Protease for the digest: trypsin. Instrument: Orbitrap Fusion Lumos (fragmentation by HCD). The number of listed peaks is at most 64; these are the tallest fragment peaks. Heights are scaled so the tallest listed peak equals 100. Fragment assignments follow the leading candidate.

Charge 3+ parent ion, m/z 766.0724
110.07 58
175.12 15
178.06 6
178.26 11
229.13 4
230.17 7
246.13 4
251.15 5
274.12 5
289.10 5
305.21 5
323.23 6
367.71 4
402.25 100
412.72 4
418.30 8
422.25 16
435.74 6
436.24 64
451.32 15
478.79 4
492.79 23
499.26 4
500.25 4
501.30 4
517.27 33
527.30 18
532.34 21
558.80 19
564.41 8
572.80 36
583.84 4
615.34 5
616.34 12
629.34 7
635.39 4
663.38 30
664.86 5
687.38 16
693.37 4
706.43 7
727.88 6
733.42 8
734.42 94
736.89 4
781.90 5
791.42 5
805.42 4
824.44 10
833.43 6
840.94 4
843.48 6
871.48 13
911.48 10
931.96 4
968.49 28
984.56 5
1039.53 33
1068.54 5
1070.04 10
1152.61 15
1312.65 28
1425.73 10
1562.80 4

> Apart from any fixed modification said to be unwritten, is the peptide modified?
Affirmative: a TMTpro tag on the N-terminus, carbamidomethylation on C7 and deamidation on N15.

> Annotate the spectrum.
immonium H	110.07
y1	175.12
y2-NH3	229.13
LC[+57.0215]-CO internal	246.13
HL internal	251.15
LC[+57.0215] internal	274.12
intact tag	305.21
y4	402.25
y8(2+)	412.72
b1	418.30
b5(2+)	436.24
b6(2+)	492.79
y5-NH3	500.25
y5	517.27
b2	532.34
b7(2+)	572.80
y6	616.34
b8(2+)	629.34
a3	635.39
b3	663.38
b9(2+)	664.86
y7	687.38
b10(2+)	693.37
a4	706.43
b11-H2O(2+)	727.88
b4	734.42
b11(2+)	736.89
y15(2+)	781.90
b12(2+)	805.42
y8	824.44
b13(2+)	840.94
a5	843.48
b5	871.48
y9	911.48
y10	968.49
b6	984.56
y11	1039.53
y12	1152.61
y13	1312.65
y14	1425.73
y15	1562.80

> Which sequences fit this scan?
[+304.2071]-INMAHLC[+57.0215]IAGSHAVN[+0.9840]GVAR
Match probability: 0.99
Other candidates: none close

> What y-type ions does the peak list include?
y1, y4, y5, y6, y7, y8, y9, y10, y11, y12, y13, y14 and y15.

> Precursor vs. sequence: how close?
Computed m/z 766.0706, giving +2.3 ppm error.